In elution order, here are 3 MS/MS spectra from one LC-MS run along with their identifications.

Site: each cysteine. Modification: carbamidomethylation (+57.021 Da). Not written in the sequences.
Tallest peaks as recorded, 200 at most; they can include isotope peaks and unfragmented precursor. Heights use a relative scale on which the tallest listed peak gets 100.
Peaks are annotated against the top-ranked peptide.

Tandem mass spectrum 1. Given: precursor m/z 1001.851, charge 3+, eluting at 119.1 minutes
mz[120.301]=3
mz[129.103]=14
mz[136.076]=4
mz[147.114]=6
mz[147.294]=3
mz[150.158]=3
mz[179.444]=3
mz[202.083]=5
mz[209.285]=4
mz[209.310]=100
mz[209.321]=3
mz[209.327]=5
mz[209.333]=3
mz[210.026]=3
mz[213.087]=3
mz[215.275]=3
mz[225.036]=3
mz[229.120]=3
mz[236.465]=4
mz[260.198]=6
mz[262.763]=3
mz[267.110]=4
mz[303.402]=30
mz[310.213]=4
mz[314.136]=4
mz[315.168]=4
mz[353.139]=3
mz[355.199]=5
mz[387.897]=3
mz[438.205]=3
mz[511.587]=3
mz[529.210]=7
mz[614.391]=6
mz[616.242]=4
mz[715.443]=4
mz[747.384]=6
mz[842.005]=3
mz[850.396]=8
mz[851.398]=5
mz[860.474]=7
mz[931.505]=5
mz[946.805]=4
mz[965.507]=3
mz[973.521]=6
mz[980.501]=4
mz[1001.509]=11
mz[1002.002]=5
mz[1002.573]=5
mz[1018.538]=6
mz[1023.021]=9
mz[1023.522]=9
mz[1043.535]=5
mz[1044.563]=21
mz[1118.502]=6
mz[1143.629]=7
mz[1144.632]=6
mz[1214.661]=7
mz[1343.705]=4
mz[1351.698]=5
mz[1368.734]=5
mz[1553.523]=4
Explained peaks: 147.114 (y(1) +K); 260.198 (y(2) +I); 614.391 (y(5) +PEK); 715.443 (y(6) +T); 973.521 (y(8) +EE); 1044.563 (y(9) +A); 1143.629 (y(10) +V); 1214.661 (y(11) +A); 1343.705 (y(12) +E); 267.110 (b(2) +EH); 747.384 (b(7)); 860.474 (b(8) +I); 931.505 (b(9) +A); 1018.538 (b(10) +S); 129.103 (y(1)-H2O); 1001.509 (p+++); 310.213 (int(PVL)); 355.199 (int(PEK)); 529.210 (int(PAGGMD)); 1144.632 (y(10) isotope)
Plausible peptides: {"EHNGPVLIASPAGGMDIEAVAEETPEKIK via the M+1 peak": 0.99}
Share of listed intensity explained: 33%

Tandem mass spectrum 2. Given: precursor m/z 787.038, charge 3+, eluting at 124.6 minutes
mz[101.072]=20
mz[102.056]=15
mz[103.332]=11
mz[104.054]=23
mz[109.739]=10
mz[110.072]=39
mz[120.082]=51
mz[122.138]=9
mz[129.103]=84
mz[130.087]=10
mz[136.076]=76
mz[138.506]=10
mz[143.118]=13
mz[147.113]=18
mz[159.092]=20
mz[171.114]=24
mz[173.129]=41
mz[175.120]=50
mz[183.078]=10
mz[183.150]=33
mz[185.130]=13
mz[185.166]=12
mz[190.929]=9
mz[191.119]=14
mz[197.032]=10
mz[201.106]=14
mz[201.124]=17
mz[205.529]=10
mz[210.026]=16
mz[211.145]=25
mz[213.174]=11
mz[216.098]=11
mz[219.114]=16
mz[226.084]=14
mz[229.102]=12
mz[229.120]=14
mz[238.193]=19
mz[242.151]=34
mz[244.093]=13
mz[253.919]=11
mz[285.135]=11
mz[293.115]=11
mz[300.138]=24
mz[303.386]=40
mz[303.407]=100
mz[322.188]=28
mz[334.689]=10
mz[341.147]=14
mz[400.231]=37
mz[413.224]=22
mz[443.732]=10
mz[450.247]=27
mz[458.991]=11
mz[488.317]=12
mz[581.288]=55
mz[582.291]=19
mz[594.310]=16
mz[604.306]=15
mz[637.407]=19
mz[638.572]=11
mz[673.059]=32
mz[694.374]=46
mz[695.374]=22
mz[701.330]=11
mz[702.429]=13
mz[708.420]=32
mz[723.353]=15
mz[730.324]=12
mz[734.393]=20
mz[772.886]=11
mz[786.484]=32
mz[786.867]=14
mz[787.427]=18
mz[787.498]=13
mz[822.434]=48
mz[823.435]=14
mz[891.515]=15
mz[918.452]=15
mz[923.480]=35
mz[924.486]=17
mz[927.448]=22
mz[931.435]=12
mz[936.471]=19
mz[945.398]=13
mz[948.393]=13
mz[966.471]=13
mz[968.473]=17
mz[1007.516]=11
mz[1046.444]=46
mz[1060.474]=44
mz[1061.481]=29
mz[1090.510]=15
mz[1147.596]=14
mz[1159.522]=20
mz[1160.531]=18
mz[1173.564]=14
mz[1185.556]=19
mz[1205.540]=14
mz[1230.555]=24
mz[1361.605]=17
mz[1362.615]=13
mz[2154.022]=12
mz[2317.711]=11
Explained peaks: 175.120 (y(1) +R); 322.188 (y(2) +F); 450.247 (y(3) +Q); 581.288 (y(4) +M); 694.374 (y(5) +L); 822.434 (y(6) +Q); 923.480 (y(7) +T); 211.145 (b(2) +IP); 931.435 (b(8)); 1060.474 (b(9) +E); 1173.564 (b(10) +I); 183.150 (a(2)); 101.072 (Imm-Q); 102.056 (Imm-E); 104.054 (Imm-M); 110.072 (Imm-H); 120.082 (Imm-F); 136.076 (Imm-Y); 582.291 (y(4) isotope); 695.374 (y(5) isotope); 823.435 (y(6) isotope); 924.486 (y(7) isotope); 1061.481 (b(9) isotope)
Plausible peptides: {"IPHFAYSDEIDM(+15.99)TQLMQFR via the M+1 peak": 0.99}
Share of listed intensity explained: 33% | Taxon: Drosophila melanogaster

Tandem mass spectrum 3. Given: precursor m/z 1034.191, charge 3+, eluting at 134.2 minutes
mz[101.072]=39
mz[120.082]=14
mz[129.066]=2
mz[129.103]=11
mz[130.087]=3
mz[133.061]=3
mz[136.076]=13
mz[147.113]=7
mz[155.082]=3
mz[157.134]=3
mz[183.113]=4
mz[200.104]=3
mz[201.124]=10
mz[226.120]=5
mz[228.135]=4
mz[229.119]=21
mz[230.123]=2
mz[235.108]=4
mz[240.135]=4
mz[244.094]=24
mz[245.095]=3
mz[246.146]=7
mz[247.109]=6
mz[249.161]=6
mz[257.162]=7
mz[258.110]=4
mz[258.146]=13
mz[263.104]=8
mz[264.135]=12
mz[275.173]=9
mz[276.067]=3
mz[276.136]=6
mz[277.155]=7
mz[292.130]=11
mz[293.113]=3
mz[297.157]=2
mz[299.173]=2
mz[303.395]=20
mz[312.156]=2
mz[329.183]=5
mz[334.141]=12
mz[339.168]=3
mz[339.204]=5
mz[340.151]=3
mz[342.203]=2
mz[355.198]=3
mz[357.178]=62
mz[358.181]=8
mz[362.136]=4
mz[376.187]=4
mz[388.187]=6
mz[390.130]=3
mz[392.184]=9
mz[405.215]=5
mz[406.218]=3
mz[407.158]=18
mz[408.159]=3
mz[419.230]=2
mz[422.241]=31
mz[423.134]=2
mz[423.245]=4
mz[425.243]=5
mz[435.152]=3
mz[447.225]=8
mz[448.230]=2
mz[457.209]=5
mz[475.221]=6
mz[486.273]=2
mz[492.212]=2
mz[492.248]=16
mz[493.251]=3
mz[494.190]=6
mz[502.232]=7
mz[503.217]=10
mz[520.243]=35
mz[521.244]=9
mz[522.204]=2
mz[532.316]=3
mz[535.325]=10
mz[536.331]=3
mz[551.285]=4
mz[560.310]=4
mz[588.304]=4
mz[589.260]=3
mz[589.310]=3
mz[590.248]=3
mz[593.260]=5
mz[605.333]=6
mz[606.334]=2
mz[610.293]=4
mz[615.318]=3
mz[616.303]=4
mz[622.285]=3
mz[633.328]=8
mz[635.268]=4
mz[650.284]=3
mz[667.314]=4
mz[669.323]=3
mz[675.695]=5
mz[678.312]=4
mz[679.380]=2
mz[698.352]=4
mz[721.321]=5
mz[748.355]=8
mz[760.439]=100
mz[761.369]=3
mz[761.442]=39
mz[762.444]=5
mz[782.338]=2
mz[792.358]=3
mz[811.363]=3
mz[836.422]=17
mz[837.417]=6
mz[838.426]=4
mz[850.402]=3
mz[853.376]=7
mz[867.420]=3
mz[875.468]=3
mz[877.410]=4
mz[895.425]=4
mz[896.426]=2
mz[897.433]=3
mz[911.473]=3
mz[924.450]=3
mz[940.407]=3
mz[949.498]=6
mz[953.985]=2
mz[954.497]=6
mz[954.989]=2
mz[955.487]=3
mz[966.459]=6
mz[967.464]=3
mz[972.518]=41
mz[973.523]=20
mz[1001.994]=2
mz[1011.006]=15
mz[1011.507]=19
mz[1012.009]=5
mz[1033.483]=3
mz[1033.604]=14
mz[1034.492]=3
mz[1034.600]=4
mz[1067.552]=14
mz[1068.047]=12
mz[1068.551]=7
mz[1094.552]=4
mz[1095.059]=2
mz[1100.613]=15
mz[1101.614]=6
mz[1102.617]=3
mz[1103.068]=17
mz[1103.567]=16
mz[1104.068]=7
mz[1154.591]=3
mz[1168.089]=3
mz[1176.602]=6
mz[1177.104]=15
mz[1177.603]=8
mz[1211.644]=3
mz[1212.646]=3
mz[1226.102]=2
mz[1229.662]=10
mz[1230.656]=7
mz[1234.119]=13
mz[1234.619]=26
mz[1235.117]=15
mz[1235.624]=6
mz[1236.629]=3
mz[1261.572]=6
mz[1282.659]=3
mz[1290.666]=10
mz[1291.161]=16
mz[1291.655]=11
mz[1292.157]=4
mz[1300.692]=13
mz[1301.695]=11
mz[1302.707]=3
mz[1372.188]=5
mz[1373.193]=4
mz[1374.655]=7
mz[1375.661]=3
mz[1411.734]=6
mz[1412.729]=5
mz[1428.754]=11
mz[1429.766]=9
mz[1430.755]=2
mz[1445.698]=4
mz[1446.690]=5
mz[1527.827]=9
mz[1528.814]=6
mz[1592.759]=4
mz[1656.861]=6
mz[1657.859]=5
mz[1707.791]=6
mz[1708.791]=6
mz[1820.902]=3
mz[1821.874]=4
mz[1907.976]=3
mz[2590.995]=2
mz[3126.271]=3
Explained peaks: 147.113 (y(1) +K); 275.173 (y(2) +Q); 422.241 (y(3) +F); 535.325 (y(4) +I); 760.439 (y(6) +PQ); 875.468 (y(7) +D); 972.518 (y(8) +P); 1100.613 (y(9) +K); 1229.662 (y(10) +E); 1300.692 (y(11) +A); 1428.754 (y(12) +Q); 1527.827 (y(13) +V); 1656.861 (y(14) +E); 953.985 (y(16)++ +SY); 1011.006 (y(17)++ +N); 1067.552 (y(18)++ +I); 1103.068 (y(19)++ +A); 1176.602 (y(20)++ +F); 1234.119 (y(21)++ +D); 1290.666 (y(22)++ +L); 1372.188 (y(23)++ +Y); 229.119 (b(2) +LD); 357.178 (b(3) +Q); 520.243 (b(4) +Y); 633.328 (b(5) +L); 748.355 (b(6) +D); 895.425 (b(7) +F); 966.459 (b(8) +A); 129.103 (y(1)-H2O); 130.087 (y(1)-NH3); 257.162 (y(2)-H2O); 258.146 (y(2)-NH3); 405.215 (y(3)-NH3); 1211.644 (y(10)-H2O); 1411.734 (y(12)-NH3); 1001.994 (y(17)-H2O++); 1094.552 (y(19)-NH3++); 1168.089 (y(20)-NH3++); 339.168 (b(3)-H2O); 340.151 (b(3)-NH3); 502.232 (b(4)-H2O); 503.217 (b(4)-NH3); 615.318 (b(5)-H2O); 616.303 (b(5)-NH3); 877.410 (b(7)-H2O); 201.124 (a(2)); 329.183 (a(3)); 492.248 (a(4)); 605.333 (a(5)); 200.104 (int(QA)); 226.120 (int(PQ)); 228.135 (int(IN)); 235.108 (int(DF-CO)); 244.094 (int(DQ)); 249.161 (int(YL-CO)); 263.104 (int(DF)); 264.135 (int(QY-CO)); 276.136 (int(FQ)); 277.155 (int(YL)); 292.130 (int(QY)); 293.113 (int(YE)); 299.173 (int(AIN)); 334.141 (int(DFA)); 339.204 (int(PQI)); 355.198 (int(EKP)); 376.187 (int(LDF)); 392.184 (int(YLD)); 407.158 (int(DQY)); 447.225 (int(LDFA)); 486.273 (int(PQIF)); 494.190 (int(NSYE)); 551.285 (int(PDPQI)); 698.352 (int(PDPQIF)); 101.072 (Imm-Q); 120.082 (Imm-F); 136.076 (Imm-Y); 230.123 (b(2) isotope); 245.095 (int(DQ) isotope); 358.181 (b(3) isotope); 406.218 (y(3)-NH3 isotope); 408.159 (int(DQY) isotope); 423.245 (y(3) isotope); 448.230 (int(LDFA) isotope); 493.251 (a(4) isotope); 521.244 (b(4) isotope); 536.331 (y(4) isotope); 606.334 (a(5) isotope); 761.442 (y(6) isotope); 762.444 (y(6) 2nd isotope); 896.426 (b(7) isotope); 967.464 (b(8) isotope); 973.523 (y(8) isotope); 1011.507 (y(17)++ isotope); 1012.009 (y(17)++ 2nd isotope); 1068.047 (y(18)++ isotope); 1068.551 (y(18)++ 2nd isotope); 1095.059 (y(19)-NH3++ isotope); 1101.614 (y(9) isotope); 1102.617 (y(9) 2nd isotope); 1103.567 (y(19)++ isotope); 1104.068 (y(19)++ 2nd isotope); 1177.104 (y(20)++ isotope); 1177.603 (y(20)++ 2nd isotope); 1212.646 (y(10)-H2O isotope); 1230.656 (y(10) isotope); 1234.619 (y(21)++ isotope); 1235.117 (y(21)++ 2nd isotope); 1235.624 (y(21)++ 3rd isotope); 1291.161 (y(22)++ isotope); 1291.655 (y(22)++ 2nd isotope); 1292.157 (y(22)++ 3rd isotope); 1301.695 (y(11) isotope); 1302.707 (y(11) 2nd isotope); 1412.729 (y(12)-NH3 isotope); 1429.766 (y(12) isotope); 1657.859 (y(14) isotope)
Plausible peptides: {"LDQYLDFAINSYEVQAEKPDPQIFQK via the M+1 peak": 0.99}
Share of listed intensity explained: 77% | Taxon: Drosophila melanogaster

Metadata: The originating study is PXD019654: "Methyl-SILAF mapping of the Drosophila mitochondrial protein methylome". Species of origin: Drosophila melanogaster. The digestion used trypsin. Precursor fragmentation: HCD.